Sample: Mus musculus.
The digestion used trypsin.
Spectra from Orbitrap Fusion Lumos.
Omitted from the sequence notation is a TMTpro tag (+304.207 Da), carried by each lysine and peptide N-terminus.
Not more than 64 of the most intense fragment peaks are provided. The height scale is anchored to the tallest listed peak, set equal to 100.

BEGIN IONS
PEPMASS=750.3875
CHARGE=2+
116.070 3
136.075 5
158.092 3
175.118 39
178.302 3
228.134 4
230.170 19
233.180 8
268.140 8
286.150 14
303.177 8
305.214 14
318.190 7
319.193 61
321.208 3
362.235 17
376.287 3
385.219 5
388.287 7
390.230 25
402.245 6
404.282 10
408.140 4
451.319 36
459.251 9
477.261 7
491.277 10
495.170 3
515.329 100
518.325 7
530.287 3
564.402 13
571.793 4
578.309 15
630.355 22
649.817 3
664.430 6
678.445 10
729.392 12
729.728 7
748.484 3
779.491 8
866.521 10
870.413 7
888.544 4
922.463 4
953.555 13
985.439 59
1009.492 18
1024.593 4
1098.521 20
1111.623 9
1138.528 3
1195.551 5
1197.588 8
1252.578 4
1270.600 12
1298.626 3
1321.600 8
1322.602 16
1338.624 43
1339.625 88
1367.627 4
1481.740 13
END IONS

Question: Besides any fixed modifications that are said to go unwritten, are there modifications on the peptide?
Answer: No, none to report.

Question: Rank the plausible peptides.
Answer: GESYEDLVQR - secure, 99%

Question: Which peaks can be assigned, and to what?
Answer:
| m/z | ion |
|---|---|
| 136.08 | Y immonium |
| 158.09 | y1-17 |
| 175.12 | y1 |
| 286.15 | y2-17 |
| 303.18 | y2 |
| 305.21 | whole tag |
| 362.24 | b1 |
| 385.22 | y3-17 |
| 402.25 | y3 |
| 408.14 | internal YED |
| 491.28 | b2 |
| 495.17 | internal SYED |
| 515.33 | y4 |
| 578.31 | b3 |
| 630.36 | y5 |
| 870.41 | b5 |
| 922.46 | y7 |
| 985.44 | b6 |
| 1009.49 | y8 |
| 1098.52 | b7 |
| 1138.53 | y9 |
| 1197.59 | b8 |